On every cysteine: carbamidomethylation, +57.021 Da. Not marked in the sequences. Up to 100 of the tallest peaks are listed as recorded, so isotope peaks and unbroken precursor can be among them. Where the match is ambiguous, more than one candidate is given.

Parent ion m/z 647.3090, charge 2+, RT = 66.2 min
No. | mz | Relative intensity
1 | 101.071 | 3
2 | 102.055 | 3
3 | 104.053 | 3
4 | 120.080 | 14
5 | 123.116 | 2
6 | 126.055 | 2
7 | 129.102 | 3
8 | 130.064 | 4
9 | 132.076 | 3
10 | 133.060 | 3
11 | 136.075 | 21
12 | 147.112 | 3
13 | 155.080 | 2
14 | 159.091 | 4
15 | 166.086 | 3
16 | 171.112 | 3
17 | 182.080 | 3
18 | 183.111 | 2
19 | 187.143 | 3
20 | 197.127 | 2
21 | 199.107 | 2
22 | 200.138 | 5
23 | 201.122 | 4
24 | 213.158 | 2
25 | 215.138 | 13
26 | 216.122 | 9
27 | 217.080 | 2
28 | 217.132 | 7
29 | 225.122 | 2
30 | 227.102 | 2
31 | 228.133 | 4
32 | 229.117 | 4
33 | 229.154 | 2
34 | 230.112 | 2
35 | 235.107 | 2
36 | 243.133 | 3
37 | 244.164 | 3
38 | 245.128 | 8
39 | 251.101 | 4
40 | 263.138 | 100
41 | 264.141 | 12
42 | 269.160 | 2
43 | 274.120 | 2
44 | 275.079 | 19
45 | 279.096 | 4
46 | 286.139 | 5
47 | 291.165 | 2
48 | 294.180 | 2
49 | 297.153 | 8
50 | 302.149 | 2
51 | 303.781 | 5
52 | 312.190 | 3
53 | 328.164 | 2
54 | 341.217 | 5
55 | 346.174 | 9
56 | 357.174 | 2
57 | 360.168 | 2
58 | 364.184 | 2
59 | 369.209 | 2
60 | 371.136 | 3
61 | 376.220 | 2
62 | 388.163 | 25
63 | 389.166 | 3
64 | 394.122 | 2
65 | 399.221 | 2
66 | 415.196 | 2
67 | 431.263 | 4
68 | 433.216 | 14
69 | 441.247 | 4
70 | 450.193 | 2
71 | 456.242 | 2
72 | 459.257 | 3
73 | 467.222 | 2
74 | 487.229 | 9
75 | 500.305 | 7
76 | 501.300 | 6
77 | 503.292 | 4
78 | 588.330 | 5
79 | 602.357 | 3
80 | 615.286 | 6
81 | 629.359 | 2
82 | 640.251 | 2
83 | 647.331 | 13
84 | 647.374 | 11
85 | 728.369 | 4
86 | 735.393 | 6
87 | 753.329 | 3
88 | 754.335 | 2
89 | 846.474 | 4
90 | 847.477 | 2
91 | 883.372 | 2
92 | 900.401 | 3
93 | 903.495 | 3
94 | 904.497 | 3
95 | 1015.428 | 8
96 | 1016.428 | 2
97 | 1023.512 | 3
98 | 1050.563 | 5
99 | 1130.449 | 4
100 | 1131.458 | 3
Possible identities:
1. NCIVQIDSTPF, secure
Chemical formula: C56H88N14O19S | Precursor error: -2.8 ppm | Share of listed intensity explained: 48% | Bond coverage: 8 of 10 | Protein: 40S ribosomal protein S8 (LOC116305119, A0A6P8IUU3) | Residues: 99-109 | Precursor neutral mass: 1292.603 Da
Marked peaks:
mz,ion
166.086,y(1)
263.138,y(2)
364.184,y(3)
275.079,b(2)
388.163,b(3)
487.229,b(4)
615.286,b(5)
728.369,b(6)
245.128,y(2)-H2O
346.174,y(3)-H2O
371.136,b(3)-NH3
360.168,a(3)
171.112,TP-CO internal
199.107,TP internal
200.138,VQ-CO internal
201.122,ID-CO internal
213.158,IV internal
228.133,VQ internal
229.117,ID internal
274.120,CI internal
286.139,STP internal
341.217,IVQ internal
357.174,QID internal
456.242,VQID internal
101.071,Q immonium
120.080,F immonium
264.141,y(2) iso1
389.166,b(3) iso1

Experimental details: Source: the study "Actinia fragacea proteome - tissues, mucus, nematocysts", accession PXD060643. The sample material stems from Actinia fragacea. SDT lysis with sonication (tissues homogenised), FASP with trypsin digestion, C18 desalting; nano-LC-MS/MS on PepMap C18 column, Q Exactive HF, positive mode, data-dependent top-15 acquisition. Experimental condition: extract: SDT buffer protein extract, trypsin digest. Protein cleavage by trypsin. Spectra from Q Exactive HF, fragmentation method HCD.